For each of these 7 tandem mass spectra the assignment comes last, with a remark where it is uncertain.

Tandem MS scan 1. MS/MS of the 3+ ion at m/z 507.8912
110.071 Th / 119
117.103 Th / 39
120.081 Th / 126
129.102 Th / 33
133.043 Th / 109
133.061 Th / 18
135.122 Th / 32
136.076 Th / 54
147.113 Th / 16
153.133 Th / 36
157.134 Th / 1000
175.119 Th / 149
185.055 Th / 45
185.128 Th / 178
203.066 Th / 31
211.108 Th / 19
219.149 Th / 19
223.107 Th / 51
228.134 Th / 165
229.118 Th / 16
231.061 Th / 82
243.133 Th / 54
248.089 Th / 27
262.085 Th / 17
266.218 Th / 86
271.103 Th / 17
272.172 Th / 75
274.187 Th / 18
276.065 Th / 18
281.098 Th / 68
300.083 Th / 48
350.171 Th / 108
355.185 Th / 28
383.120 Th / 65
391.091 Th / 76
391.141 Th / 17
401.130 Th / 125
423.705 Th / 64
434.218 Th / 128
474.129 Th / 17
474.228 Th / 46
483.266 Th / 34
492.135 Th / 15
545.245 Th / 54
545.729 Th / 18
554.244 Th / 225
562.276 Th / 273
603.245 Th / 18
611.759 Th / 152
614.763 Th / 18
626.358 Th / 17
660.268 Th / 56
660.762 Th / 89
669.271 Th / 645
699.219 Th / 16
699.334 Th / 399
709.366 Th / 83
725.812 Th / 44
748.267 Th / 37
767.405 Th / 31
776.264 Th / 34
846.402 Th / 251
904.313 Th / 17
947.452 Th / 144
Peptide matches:
- AIDDC[Carbamidomethyl]TFHQC[Carbamidomethyl]VR (99%)
Species: Homo sapiens
Interpreted peaks: [(110.071, "immonium H"), (120.081, "immonium F"), (133.043, "immonium C(cam)"), (157.134, "a2"), (175.119, "y1"), (185.128, "b2"), (203.066, "int(DD-CO)"), (229.118, "int(ID)"), (231.061, "int(DD)"), (262.085, "int(C[Carbamidomethyl]T)"), (274.187, "y2"), (276.065, "int(DC[Carbamidomethyl])"), (350.171, "y5++"), (391.091, "int(DDC[Carbamidomethyl])"), (423.705, "y6++"), (434.218, "y3"), (474.228, "y7++"), (492.135, "int(DDC[Carbamidomethyl]T)"), (545.245, "y4-NH3"), (545.729, "y8-NH3++"), (554.244, "y8++"), (562.276, "y4"), (603.245, "y9-NH3++"), (611.759, "y9++"), (660.268, "y10-H2O++"), (660.762, "y10-NH3++"), (669.271, "y10++"), (699.334, "y5"), (725.812, "y11++"), (846.402, "y6"), (947.452, "y7")]

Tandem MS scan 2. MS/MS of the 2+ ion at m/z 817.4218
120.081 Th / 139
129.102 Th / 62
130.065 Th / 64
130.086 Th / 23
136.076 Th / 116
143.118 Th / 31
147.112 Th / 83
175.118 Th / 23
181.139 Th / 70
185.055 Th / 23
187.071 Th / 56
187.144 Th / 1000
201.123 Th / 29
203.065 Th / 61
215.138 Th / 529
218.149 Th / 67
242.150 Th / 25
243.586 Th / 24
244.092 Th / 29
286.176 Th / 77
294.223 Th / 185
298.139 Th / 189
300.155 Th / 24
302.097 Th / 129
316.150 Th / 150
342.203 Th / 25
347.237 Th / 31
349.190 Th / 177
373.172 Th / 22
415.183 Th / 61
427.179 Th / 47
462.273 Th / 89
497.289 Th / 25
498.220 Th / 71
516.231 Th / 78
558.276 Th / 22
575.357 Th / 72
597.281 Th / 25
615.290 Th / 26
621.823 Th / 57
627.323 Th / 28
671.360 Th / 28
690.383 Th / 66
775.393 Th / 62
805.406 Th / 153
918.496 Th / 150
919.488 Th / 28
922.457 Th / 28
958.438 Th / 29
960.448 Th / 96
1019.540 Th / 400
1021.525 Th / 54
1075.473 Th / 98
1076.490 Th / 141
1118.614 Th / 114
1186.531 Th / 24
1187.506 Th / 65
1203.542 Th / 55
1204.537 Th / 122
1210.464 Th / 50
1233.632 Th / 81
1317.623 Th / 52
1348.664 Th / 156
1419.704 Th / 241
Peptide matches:
- TLADDVTLDDLIMAK (99%)
Species: Homo sapiens
Interpreted peaks: [(129.102, "y1-H2O"), (130.086, "y1-NH3"), (147.112, "y1"), (187.071, "int(AD)"), (187.144, "a2"), (201.123, "y2-NH3"), (215.138, "b2"), (218.149, "y2"), (286.176, "b3"), (298.139, "int(DVT-H2O)"), (300.155, "int(LAD)"), (302.097, "int(ADD)"), (316.150, "int(DVT)"), (342.203, "int(DLI)"), (349.190, "y3"), (415.183, "int(LADD)"), (462.273, "y4"), (498.220, "b5-H2O"), (516.231, "b5"), (575.357, "y5"), (597.281, "b6-H2O"), (690.383, "y6"), (805.406, "y7"), (918.496, "y8"), (1019.540, "y9"), (1118.614, "y10"), (1233.632, "y11"), (1348.664, "y12"), (1419.704, "y13")]

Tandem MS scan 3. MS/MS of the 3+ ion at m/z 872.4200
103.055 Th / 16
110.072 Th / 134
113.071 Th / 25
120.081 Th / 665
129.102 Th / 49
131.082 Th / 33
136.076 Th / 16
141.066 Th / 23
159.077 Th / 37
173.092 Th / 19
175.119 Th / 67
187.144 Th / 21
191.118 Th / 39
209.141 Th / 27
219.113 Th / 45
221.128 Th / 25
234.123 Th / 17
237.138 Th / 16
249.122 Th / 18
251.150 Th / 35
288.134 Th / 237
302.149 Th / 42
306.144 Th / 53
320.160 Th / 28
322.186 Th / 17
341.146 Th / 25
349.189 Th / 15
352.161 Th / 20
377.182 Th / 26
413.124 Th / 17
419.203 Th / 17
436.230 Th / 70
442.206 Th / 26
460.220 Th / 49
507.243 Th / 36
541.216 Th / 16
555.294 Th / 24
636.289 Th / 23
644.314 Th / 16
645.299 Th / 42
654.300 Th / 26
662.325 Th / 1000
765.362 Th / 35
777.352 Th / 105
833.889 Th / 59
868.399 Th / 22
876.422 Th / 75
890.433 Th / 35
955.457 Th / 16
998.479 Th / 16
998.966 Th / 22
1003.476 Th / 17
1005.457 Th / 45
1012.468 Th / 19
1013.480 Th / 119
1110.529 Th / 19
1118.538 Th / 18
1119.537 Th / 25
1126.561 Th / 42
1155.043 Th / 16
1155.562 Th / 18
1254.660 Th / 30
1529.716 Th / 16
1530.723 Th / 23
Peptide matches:
- [Carbamyl]-TFSQLSELHC[Carbamidomethyl]DKLHVDPENFR (99%)
Species: Homo sapiens
Interpreted peaks: [(110.072, "immonium H"), (120.081, "immonium F"), (175.119, "y1"), (251.150, "int(LH)"), (322.186, "y2"), (341.146, "int(PEN)"), (352.161, "int(HVD)"), (413.124, "int(HC[Carbamidomethyl]D)"), (419.203, "y3-NH3"), (436.230, "y3"), (507.243, "y8++"), (541.216, "int(HC[Carbamidomethyl]DK)"), (644.314, "y5-H2O"), (645.299, "y5-NH3"), (662.325, "y5"), (765.362, "y12++"), (777.352, "y6"), (833.889, "y13++"), (876.422, "y7"), (890.433, "y14++"), (998.479, "y16++"), (1013.480, "y8"), (1110.529, "y18-NH3++"), (1126.561, "y9"), (1254.660, "y10"), (1529.716, "y12"), (1530.723, "y12 13C")]

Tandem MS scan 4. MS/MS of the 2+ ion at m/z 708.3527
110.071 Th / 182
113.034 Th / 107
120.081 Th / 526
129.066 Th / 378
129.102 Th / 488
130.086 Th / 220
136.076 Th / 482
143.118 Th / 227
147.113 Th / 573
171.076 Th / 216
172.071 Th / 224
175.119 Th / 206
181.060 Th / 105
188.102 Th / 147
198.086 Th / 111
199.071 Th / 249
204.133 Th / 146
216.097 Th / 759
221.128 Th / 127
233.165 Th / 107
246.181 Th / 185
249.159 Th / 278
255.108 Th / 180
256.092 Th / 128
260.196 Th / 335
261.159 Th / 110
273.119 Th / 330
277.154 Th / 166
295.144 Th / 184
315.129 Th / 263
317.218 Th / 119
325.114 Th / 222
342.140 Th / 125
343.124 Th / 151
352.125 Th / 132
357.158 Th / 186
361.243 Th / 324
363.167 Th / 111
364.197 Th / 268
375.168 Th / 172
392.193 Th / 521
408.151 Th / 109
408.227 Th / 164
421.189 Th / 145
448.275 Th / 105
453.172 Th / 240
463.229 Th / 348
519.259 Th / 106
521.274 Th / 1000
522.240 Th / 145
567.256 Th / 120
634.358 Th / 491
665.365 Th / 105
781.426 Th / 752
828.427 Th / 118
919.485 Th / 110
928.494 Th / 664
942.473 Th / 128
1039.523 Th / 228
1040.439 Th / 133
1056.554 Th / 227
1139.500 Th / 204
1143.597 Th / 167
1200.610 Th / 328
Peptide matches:
- TNGSQFFIC[Carbamidomethyl]TIK (99%)
Species: Homo sapiens
Interpreted peaks: [(120.081, "immonium F"), (129.102, "y1-H2O"), (130.086, "y1-NH3"), (147.113, "y1"), (172.071, "int(NG)"), (188.102, "a2"), (198.086, "b2-H2O"), (199.071, "b2-NH3"), (216.097, "b2"), (233.165, "int(FI-CO)"), (255.108, "b3-H2O"), (256.092, "b3-NH3"), (260.196, "y2"), (261.159, "int(FI)"), (273.119, "b3"), (295.144, "int(FF)"), (342.140, "b4-H2O"), (343.124, "b4-NH3"), (357.158, "int(IC[Carbamidomethyl]T-H2O)"), (361.243, "y3"), (363.167, "int(SQF)"), (375.168, "int(IC[Carbamidomethyl]T)"), (408.227, "int(FFI)"), (421.189, "int(FIC[Carbamidomethyl])"), (521.274, "y4"), (522.240, "int(FIC[Carbamidomethyl]T)"), (634.358, "y5"), (781.426, "y6"), (928.494, "y7"), (1039.523, "y8-NH3"), (1056.554, "y8"), (1200.610, "y10")]

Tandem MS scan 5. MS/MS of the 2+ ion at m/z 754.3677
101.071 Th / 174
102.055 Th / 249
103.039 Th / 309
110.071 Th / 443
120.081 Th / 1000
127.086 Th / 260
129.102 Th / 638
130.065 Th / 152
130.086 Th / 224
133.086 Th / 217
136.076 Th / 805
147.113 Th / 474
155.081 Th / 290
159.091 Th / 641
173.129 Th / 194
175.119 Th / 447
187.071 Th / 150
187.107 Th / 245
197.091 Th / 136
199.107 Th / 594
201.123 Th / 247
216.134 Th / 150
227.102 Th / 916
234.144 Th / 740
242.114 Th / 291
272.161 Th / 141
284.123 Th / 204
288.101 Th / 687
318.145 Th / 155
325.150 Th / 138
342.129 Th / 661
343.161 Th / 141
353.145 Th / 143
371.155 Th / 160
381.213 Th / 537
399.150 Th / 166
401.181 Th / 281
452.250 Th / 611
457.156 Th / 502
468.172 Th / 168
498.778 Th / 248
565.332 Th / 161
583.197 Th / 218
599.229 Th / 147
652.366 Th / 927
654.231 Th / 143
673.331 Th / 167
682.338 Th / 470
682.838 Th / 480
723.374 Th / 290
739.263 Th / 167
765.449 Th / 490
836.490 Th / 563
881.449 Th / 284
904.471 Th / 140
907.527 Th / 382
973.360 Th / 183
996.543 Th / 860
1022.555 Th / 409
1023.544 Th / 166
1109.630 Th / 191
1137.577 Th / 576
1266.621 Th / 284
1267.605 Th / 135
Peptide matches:
- SGPEDDAAISLAFSK (99%)
Species: Homo sapiens
Interpreted peaks: [(102.055, "immonium E"), (120.081, "immonium F"), (127.086, "int(GP-CO)"), (129.102, "y1-H2O"), (130.086, "y1-NH3"), (147.113, "y1"), (155.081, "int(GP)"), (173.129, "int(IS-CO)"), (187.071, "int(DA)"), (199.107, "int(PE-CO)"), (201.123, "int(IS)"), (216.134, "y2-H2O"), (227.102, "int(PE)"), (234.144, "y2"), (242.114, "b3"), (272.161, "int(AIS)"), (284.123, "int(GPE)"), (342.129, "int(PED)"), (343.161, "a4"), (353.145, "b4-H2O"), (371.155, "b4"), (381.213, "y3"), (399.150, "int(GPED)"), (452.250, "y4"), (457.156, "int(PEDD)"), (468.172, "b5-H2O"), (565.332, "y5"), (583.197, "b6-H2O"), (599.229, "int(PEDDAA)"), (652.366, "y6"), (654.231, "b7-H2O"), (673.331, "y13-H2O++"), (682.338, "y13++"), (682.838, "y13++ 13C"), (765.449, "y7"), (836.490, "y8"), (907.527, "y9"), (1022.555, "y10"), (1137.577, "y11"), (1266.621, "y12")]

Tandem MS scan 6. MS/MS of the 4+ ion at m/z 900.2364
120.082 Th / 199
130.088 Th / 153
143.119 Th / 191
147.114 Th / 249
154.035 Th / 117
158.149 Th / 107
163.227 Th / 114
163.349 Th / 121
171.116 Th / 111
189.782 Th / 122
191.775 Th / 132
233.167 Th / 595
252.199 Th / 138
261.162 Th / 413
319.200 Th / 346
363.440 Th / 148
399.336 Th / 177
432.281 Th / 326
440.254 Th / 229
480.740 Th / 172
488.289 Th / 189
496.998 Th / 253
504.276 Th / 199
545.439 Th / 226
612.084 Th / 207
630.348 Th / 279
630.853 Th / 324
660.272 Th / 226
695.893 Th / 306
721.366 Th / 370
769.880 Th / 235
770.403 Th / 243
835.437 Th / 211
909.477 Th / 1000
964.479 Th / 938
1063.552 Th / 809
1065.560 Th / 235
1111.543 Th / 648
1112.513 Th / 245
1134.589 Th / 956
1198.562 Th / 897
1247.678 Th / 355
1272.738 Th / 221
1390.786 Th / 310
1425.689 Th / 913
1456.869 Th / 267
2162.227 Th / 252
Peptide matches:
- [Carbamyl]-LERKKREKEQFRKLFIGGLSFETTEESLR (60%)
Interpreted peaks: [(120.082, "immonium F"), (504.276, "y4"), (769.880, "y14++"), (1111.543, "y9"), (1198.562, "y10"), (1425.689, "y13")]

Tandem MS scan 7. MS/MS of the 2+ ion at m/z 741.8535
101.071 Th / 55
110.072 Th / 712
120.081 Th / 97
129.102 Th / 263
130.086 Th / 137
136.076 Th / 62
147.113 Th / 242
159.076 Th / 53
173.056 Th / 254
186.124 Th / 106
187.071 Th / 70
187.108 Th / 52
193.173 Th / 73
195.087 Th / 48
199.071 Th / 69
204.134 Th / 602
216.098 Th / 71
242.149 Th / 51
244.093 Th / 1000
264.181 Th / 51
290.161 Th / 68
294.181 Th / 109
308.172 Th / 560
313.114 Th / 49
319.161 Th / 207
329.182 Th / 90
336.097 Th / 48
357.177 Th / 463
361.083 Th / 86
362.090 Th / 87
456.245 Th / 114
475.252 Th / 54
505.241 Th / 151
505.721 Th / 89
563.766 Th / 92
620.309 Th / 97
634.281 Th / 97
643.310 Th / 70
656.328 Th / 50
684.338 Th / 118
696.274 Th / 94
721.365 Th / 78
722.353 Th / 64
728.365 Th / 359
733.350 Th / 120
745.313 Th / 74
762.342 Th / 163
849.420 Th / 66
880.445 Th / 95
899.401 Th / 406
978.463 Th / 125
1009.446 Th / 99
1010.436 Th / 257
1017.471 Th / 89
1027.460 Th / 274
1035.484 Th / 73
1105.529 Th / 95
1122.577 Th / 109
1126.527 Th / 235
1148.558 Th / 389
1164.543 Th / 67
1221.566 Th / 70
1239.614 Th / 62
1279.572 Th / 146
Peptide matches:
- DGALVQHQEWDGK (99%)
Interpreted peaks: [(101.071, "immonium Q"), (110.072, "immonium H"), (129.102, "y1-H2O"), (130.086, "y1-NH3"), (147.113, "y1"), (173.056, "b2"), (186.124, "y2-H2O"), (187.108, "y2-NH3"), (204.134, "y2"), (216.098, "a3"), (242.149, "int(GAL)"), (244.093, "b3"), (319.161, "y3"), (329.182, "a4"), (357.177, "b4"), (456.245, "b5"), (505.241, "y4"), (505.721, "y8-NH3++"), (563.766, "y9++"), (620.309, "y10++"), (634.281, "y5"), (684.338, "y12++"), (721.365, "b7"), (745.313, "y6-NH3"), (762.342, "y6"), (849.420, "b8"), (899.401, "y7"), (978.463, "b9"), (1009.446, "y8-H2O"), (1010.436, "y8-NH3"), (1027.460, "y8"), (1126.527, "y9"), (1164.543, "b10"), (1239.614, "y10"), (1279.572, "b11")]

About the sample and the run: The origin of the sample is Homo sapiens. Method used for fragmentation: HCD.